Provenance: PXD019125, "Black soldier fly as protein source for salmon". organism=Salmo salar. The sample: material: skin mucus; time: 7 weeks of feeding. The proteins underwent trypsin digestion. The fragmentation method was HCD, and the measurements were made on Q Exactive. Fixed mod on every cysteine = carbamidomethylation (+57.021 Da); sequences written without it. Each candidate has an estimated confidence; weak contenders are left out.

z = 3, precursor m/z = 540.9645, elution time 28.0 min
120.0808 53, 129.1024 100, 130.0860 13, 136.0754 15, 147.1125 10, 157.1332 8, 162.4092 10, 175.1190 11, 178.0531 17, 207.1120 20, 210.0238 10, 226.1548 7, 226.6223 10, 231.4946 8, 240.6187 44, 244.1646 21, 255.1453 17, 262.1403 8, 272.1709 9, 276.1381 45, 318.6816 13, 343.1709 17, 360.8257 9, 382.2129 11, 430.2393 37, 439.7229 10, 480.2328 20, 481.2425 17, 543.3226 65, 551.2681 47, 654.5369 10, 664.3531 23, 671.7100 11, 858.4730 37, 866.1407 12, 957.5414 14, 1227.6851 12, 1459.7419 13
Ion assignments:
- y1 +R, 175.1190
- y2 +P, 272.1709
- y4 +SA, 430.2393
- y5 +L, 543.3226
- y8 +DTV, 858.4730
- y9 +V, 957.5414
- b3 +RAD, 343.1709
- b4 +H, 480.2328
- b4 2+, 240.6187
- b5 +A, 551.2681
- b5 2+, 276.1381
- b6 +I, 664.3531
- b7 2+ +V, 382.2129
- b8 2+ +D, 439.7229
- y2-NH3, 255.1453
- y4-NH3 2+, 207.1120
- b9-H2O 2+, 481.2425
Interpretation: RADHAIVDTVLSAPR, probability 0.99
Bonds covered: 10 of 14 | From protein: Integrin beta (LOC106578871, A0ABM3DHN3) | Residues: 880-894 | Taxon: Salmo salar | Precursor neutral mass: 1619.872 Da | Order not fixed by the main ion series: R1-D3, T9-V10, S12-A13